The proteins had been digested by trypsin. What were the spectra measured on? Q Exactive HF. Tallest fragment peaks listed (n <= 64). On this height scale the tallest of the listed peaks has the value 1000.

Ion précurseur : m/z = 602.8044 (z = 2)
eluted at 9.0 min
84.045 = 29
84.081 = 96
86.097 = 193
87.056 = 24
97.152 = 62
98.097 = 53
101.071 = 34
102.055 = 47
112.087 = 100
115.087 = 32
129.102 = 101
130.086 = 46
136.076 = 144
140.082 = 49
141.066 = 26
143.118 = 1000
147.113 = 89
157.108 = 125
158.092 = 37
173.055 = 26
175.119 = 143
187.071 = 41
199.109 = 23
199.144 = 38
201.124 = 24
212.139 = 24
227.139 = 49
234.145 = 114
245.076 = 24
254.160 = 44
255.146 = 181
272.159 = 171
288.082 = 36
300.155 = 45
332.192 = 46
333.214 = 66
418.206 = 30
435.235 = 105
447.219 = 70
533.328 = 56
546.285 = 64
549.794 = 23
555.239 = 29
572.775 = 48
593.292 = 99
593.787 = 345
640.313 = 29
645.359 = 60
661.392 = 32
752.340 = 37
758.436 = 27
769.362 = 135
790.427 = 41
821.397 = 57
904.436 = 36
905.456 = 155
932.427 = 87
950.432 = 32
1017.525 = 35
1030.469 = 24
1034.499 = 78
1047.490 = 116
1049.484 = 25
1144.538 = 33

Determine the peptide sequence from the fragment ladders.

The precursor at m/z 602.8044 with charge 2+ has a neutral mass of 1203.594 Da.

y series | from C-terminus | start H2O + H+ (19.018):
y1 147.113: +128.095 = K
y2 234.145: +87.032 = S
y3 333.214: +99.069 = V
y5 533.328: +200.114 = possibly L/I + S, or T + V (order not shown)
y6 661.392: +128.064 = Q
y7 790.427: +129.035 = E
y8 905.456: +115.029 = D
y9 1034.499: +129.043 = E
Between the last y ion and the whole peptide (MH+): 170.10 = L/I with the terminal +57.02

Combined: [+57.0215]-LEDEQ{200.114}VSK. These steps give only the mass of each gap. I and L are not distinguished.

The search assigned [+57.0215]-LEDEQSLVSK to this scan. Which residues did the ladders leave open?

200.114 Da is SL, whose residues add up to 200.116.
Total: 1203.598 Da calculated, 1203.594 Da from the precursor.

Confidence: 0.85
Fragment ions:
147.113  y1 +K
234.145  y2 +S
333.214  y3 +V
533.328  y5 +SL
661.392  y6 +Q
790.427  y7 +E
905.456  y8 +D
1034.499  y9 +E
300.155  b2 +[+57.0215]-LE
129.102  y1-H2O
130.086  y1-NH3
143.118  a1
272.159  a2
84.045  Imm-E-H2O
84.081  Imm-K-NH3
86.097  Imm-L/I
101.071  Imm-Q
102.055  Imm-E